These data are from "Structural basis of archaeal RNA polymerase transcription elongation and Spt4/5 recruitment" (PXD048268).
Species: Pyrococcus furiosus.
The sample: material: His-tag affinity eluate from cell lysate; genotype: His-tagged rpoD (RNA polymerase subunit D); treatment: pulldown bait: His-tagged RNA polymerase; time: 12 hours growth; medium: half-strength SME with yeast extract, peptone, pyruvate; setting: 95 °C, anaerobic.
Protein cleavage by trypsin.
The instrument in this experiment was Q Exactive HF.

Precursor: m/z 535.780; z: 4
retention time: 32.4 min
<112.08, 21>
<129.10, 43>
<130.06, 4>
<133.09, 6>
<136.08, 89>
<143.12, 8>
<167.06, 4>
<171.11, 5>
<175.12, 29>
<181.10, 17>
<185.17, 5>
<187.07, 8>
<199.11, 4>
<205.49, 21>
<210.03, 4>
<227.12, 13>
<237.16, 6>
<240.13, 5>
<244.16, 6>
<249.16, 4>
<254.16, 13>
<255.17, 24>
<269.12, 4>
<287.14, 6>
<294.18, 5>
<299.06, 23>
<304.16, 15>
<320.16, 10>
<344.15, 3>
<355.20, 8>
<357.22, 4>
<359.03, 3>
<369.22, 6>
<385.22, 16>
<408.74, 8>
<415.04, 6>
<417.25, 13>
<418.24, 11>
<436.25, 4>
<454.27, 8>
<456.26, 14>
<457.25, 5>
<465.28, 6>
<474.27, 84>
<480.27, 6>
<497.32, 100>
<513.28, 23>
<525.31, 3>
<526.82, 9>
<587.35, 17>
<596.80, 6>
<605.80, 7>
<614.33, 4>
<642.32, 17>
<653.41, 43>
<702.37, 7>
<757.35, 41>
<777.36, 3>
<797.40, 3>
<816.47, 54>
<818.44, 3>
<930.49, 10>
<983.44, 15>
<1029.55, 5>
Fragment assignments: y1+ = 175.12 | y2+ = 304.16 | y3+ = 417.25 | y4+ = 474.27 | y5+ = 587.35 | y5++ = 294.18 | y6+ = 702.37 | y8+ = 930.49 | y9+ = 1029.55 | b3+ = 385.22 | b4+ = 456.26 | b5+ = 513.28 | b6+ = 642.32 | b7+ = 757.35 | b9+ = 983.44 | b11++ = 605.80 | b14++ = 777.36 | y2-NH3+ = 287.14 | y4-NH3+ = 457.25 | b11-H2O++ = 596.80 | a3+ = 357.22 | a6+ = 614.33 | LDD internal = 344.15 | PEK internal = 355.20 | PEKV internal = 454.27
Possible sequences:
1) RVEAGEDPEKVLDDLGLER - 0.99
Matched intensity: 37% | Backbone bonds with an ion: 14 of 18 | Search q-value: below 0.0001 | Protein match: DNA-directed RNA polymerase subunit Rpo10 (rpo10, P60292) | Protein positions: 24-42 | Order not shown by the fragments: R1-E3, P8-E9, L12-D13